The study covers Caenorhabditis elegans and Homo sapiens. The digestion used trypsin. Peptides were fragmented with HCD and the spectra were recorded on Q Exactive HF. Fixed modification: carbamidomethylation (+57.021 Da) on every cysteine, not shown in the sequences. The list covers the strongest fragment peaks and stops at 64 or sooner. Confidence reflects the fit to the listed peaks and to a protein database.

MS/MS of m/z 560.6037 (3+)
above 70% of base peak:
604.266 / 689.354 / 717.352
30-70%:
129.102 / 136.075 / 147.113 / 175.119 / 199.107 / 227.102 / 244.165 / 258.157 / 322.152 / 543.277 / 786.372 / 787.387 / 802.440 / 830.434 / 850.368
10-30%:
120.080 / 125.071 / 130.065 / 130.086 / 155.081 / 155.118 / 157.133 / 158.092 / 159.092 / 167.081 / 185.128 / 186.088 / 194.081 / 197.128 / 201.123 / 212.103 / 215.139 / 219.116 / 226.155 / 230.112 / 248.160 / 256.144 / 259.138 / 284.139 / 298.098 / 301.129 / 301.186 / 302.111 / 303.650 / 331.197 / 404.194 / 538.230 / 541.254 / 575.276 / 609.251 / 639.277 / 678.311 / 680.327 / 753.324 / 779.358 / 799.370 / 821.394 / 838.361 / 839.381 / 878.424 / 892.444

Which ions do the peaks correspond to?
175.12 = y1+, 322.15 = y2+, 538.23 = y4+, 639.28 = y5+, 753.32 = y6+, 850.37 = y7+, 604.27 = b6+, 717.35 = b7+, 830.43 = b8+, 158.09 = y1-NH3+, 258.16 = y2-CH4SO+, 575.28 = y5-CH4SO+, 786.37 = y7-CH4SO+, 689.35 = a7+, 802.44 = a8+

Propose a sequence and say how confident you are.
RSESSGILPNTTDM[+15.9949]R
Certainty: high

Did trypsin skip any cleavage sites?
1 (after R1).

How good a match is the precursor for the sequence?
The m/z calculates to 560.6054, so the error is -3.1 ppm.

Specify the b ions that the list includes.
b6, b7 and b8.

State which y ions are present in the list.
y1, y2, y4, y5, y6 and y7.